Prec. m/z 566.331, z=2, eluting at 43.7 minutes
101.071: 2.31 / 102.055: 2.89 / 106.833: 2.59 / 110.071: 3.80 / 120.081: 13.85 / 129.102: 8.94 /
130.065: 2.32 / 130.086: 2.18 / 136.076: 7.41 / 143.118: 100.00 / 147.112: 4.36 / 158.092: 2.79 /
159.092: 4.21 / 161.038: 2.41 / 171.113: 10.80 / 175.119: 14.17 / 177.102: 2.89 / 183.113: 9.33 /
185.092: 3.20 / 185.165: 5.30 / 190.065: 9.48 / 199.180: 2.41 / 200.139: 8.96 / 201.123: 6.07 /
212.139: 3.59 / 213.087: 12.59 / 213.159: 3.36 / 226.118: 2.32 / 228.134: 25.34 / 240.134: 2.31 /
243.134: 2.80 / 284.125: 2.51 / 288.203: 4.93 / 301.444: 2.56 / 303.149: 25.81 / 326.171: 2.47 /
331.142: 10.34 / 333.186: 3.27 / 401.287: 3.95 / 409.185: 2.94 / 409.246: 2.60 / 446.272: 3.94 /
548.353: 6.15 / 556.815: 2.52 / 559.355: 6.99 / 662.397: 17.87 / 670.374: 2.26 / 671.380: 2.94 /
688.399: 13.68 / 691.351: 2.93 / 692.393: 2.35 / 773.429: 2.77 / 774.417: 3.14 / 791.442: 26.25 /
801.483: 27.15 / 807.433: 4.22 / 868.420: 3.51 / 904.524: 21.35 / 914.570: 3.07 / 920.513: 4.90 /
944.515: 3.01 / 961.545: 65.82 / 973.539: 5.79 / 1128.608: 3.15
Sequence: (cam)-IGLENFLLR, probability 0.80
Observed mass: 1130.647 Da
Labelled peaks: imm E (102.055), imm F (120.081), a1 (143.118), y1-NH3 (158.092), b1 (171.113), y1 (175.119), a2 (200.139), b2 (228.134), internal LE (243.134), y2 (288.203), y3 (401.287), y4 (548.353), y5 (662.397), y6-H2O (773.429), y6-NH3 (774.417), y6 (791.442), y7 (904.524), y8-NH3 (944.515), y8 (961.545)

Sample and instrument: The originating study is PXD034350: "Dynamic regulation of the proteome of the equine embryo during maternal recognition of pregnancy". Sampled organism(s): Equus caballus. The sample: material: embryo (conceptus). Proteins were subjected to digestion with trypsin. Note that the data were acquired on Q Exactive HF with HCD fragmentation.